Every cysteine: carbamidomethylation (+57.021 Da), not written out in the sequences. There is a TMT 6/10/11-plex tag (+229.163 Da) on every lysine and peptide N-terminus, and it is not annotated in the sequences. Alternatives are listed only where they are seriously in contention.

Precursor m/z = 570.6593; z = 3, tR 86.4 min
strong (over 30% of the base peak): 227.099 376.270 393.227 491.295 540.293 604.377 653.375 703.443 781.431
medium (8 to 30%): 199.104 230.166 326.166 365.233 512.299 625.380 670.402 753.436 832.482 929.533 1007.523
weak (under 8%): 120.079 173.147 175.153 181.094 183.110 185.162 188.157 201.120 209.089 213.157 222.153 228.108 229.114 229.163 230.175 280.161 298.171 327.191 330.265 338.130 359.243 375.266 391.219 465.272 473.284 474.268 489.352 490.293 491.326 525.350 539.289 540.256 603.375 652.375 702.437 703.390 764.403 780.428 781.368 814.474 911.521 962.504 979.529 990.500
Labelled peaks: {"y1 +K": 376.270, "y2 +D": 491.295, "y3 +L": 604.377, "y4 +V": 703.443, "y5 +E": 832.482, "y6 +P": 929.533, "y6^2+": 465.272, "b1 +Y": 393.227, "b2 +F": 540.293, "b3 +L": 653.375, "b4 +Q": 781.431, "b6 +PE": 1007.523, "y1-NH3": 359.243, "y2-H2O": 473.284, "y2-NH3": 474.268, "y5-H2O": 814.474, "y6-H2O": 911.521, "b4-NH3": 764.403, "b6-NH3": 990.500, "a1": 365.233, "a2": 512.299, "a3": 625.380, "a4": 753.436, "a6": 979.529, "int(VL-CO)": 185.162, "int(PE-CO)": 199.104, "int(EV-CO)": 201.120, "int(PE-H2O)": 209.089, "int(VL)": 213.157, "int(PE)": 227.099, "int(EV)": 229.114, "int(PEV)": 326.166, "immonium F": 120.079, "intact tag": 230.166}
First choice: YFLQPEVLDK
Estimated confidence: 99%
Chemical formula: C76[13C]8H130N14[15N]2O21; Precursor mass error: -14.3 ppm; Explained intensity: 91%; Cleavages seen: 9 of 9; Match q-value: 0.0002; Protein's organism: Mus musculus; Neutral mass: 1708.956 Da

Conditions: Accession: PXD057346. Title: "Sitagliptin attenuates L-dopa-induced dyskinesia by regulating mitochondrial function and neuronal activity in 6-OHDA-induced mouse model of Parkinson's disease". Derived from Mus musculus. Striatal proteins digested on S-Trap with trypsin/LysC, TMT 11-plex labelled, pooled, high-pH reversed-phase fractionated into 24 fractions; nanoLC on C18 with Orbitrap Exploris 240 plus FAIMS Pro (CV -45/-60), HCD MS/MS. Sample conditions: run type: fraction series; material: striatum; mixed conditions: vehicle + L-dopa and sitagliptin + L-dopa; fraction: fraction 09. Digestion of the proteins employed trypsin. The peptide ions were fragmented by HCD; the mass spectrometer was Orbitrap Exploris 240.